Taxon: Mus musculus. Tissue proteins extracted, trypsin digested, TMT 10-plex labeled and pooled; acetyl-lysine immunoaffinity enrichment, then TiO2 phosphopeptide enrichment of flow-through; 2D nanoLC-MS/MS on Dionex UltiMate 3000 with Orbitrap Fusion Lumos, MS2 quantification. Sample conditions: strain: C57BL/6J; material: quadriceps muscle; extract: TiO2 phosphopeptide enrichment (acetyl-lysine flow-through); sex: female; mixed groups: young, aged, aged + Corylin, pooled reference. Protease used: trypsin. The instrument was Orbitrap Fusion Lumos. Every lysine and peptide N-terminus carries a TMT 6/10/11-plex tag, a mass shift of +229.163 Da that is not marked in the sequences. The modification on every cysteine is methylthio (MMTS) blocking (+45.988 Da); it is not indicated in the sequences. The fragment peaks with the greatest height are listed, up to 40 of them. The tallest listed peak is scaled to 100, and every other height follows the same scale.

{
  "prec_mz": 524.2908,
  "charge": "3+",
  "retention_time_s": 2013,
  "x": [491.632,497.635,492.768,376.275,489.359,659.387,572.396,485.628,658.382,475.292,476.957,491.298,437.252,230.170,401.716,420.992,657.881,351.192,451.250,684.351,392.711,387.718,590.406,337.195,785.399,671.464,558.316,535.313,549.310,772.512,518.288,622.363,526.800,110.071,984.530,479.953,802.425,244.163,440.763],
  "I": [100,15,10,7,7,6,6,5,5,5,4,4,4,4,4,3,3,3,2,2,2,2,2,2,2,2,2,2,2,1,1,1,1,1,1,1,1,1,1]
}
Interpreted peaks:
- y1, 376.275
- y2, 489.359
- b4 2+, 351.192
- b5, 802.425
- b5 2+, 401.716
- b6 2+, 451.250
- y3-H3PO4, 572.396
- y4-H3PO4, 671.464
- y5-H3PO4, 772.512
- b4-NH3, 684.351
- b5-NH3, 785.399
- b5-H2O 2+, 392.711
- b7-H3PO4, 984.530
- b7-H3PO4 2+, 492.768
- b8-H3PO4 2+, 549.310
- precursor-H3PO4 3+, 491.632
- precursor-H2O 3+, 518.288
- whole tag, 230.170
ID: REGETVT[Phospho]LK
ID confidence: very high
PTMs: phosphorylation on T7
Formula: C59[13C]8H118N15[15N]2O23P
Intensity explained: 69%
Cleavages seen: 5 of 8
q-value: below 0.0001
From protein: Myomesin 2 (Myom2, Q14BI5)
Measured neutral mass: 1569.851 Da
Residues the ladder does not order: R1-E4